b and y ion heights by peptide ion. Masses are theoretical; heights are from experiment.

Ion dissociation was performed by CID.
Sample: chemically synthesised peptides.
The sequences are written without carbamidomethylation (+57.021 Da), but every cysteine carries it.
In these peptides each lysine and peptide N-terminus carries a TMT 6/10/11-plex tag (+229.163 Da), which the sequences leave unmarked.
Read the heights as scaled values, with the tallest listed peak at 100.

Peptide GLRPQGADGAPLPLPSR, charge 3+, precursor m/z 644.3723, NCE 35
278.692	2	b3 2+
285.174	2	y5 2+
359.204	6	y3
390.242	1	y7 2+
391.248	2	b5 2+
400.276	2	b2
419.758	1	b6 2+
455.277	4	b7 2+
472.288	1	y4
511.785	2	y10 2+
512.790	100	b8 2+
541.301	15	b9 2+
556.377	4	b3
569.341	29	y5
576.820	19	b10 2+
625.346	7	b11 2+
681.888	20	b12 2+
682.425	33	y6
688.370	2	y14 2+
730.415	7	b13 2+
766.421	2	y15 2+
779.477	30	y7
781.488	4	b5
786.957	25	b14 2+
822.963	1	y16 2+
850.515	2	y8
878.999	4	b16 2+
907.536	45	y9
909.547	10	b7
1022.563	2	y10
1024.574	2	b8
1150.621	1	y12
1152.632	5	b10
1362.769	2	b12
1375.733	1	y14

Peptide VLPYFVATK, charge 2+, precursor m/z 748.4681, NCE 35
329.239	40	b1
376.276	11	y1
442.323	48	b2
477.323	10	y2
527.810	2	y7 2+
548.361	14	y3
584.352	9	y8 2+
647.429	12	y4
702.439	6	b4
794.497	12	y5
849.507	9	b5
948.576	9	b6
957.561	4	y6
1019.613	6	b7
1054.613	100	y7
1120.660	4	b8
1167.698	48	y8

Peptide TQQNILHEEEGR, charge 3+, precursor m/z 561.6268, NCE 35
175.119	1	y1
232.140	25	y2
331.218	5	b1
361.183	14	y3
378.667	56	y6 2+
435.209	23	y7 2+
459.276	16	b2
490.226	23	y4
491.751	7	y8 2+
532.806	40	b7 2+
548.773	2	y9 2+
587.335	16	b3
597.327	29	b8 2+
619.268	53	y5
661.849	29	b9 2+
701.378	52	b4
726.370	45	b10 2+
754.881	8	b11 2+
756.327	100	y6
814.462	44	b5
869.411	46	y7
927.546	43	b6
982.495	4	y8

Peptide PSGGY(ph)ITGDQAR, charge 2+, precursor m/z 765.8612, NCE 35
246.156	3	y2
374.215	72	y3
414.255	12	b2
471.276	8	b3
489.242	5	y4
528.298	5	b4
530.727	1	y9 2+
546.263	13	y5
647.311	11	y6
760.395	2	y7
771.328	7	b5
884.412	18	b6
985.459	7	b7
1003.424	3	y8
1042.481	7	b8
1060.446	16	y9
1117.467	20	y10
1157.508	100	b9
1204.499	7	y11
1285.566	10	b10
1356.603	17	b11

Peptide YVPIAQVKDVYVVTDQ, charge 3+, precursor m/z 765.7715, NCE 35
262.103	3	y2
363.151	9	y3
393.234	4	b1
462.219	9	y4
561.288	8	y5
679.434	9	b8 2+
697.890	1	y10 2+
702.439	3	b4
724.351	10	y6
736.948	3	b9 2+
786.482	21	b10 2+
823.420	2	y7
868.013	48	b11 2+
902.506	1	y14 2+
917.548	70	b12 2+
938.447	2	y8
967.082	100	b13 2+
1017.606	33	b14 2+
1075.119	22	b15 2+